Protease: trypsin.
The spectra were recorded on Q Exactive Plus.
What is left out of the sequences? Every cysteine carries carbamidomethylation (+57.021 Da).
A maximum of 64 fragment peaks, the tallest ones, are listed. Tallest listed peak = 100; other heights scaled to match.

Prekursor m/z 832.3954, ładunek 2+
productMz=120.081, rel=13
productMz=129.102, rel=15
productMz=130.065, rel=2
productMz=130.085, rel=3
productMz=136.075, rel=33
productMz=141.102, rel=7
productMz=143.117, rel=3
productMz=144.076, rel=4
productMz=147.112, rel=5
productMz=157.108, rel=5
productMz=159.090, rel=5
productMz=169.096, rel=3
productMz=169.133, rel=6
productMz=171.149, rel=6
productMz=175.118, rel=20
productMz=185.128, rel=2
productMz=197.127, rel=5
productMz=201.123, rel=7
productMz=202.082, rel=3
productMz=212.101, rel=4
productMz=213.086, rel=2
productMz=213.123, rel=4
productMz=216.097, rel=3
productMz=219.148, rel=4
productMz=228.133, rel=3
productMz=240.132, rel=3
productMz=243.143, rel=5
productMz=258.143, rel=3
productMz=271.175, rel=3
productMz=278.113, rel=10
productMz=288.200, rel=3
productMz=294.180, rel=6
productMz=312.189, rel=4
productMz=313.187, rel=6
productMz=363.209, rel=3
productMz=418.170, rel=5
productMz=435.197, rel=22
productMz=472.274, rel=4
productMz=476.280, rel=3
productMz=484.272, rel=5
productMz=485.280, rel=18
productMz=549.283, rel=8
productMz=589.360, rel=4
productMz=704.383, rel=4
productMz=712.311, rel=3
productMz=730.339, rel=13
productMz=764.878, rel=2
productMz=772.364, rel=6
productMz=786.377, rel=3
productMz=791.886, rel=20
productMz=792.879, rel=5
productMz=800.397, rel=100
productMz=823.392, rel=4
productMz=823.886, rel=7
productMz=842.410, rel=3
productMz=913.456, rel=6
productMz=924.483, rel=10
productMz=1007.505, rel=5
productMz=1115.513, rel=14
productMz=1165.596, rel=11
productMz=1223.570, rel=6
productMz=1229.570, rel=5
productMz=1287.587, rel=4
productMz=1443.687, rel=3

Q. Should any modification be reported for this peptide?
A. Yes - oxidation on M11.

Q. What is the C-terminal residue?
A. Arginine [R].

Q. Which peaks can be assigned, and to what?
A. 175.118 = y1 +R, 288.200 = y2 +I, 549.283 = y4 +NM[Oxidation], 435.197 = b3 +RYD, 842.410 = b6 +FFL, 913.456 = b7 +A, 1115.513 = b9 +SD, 1229.570 = b10 +N, 157.108 = y1-H2O, 271.175 = y2-NH3, 485.280 = y4-CH4SO, 1165.596 = y10-CH4SO, 1443.687 = y12-CH4SO, 418.170 = b3-NH3, 712.311 = b5-NH3, 800.397 = precursor-CH4SO 2+, 823.392 = precursor-H2O 2+, 823.886 = precursor-NH3 2+, 120.081 = imm. F, 136.075 = imm. Y

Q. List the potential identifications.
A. RYDFFLASDNM[Oxidation]IR (prob. 99%)

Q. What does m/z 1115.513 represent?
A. Identity of m/z 1115.513: b9 - the first 9 residues (RYDFFLASD), charge 1+.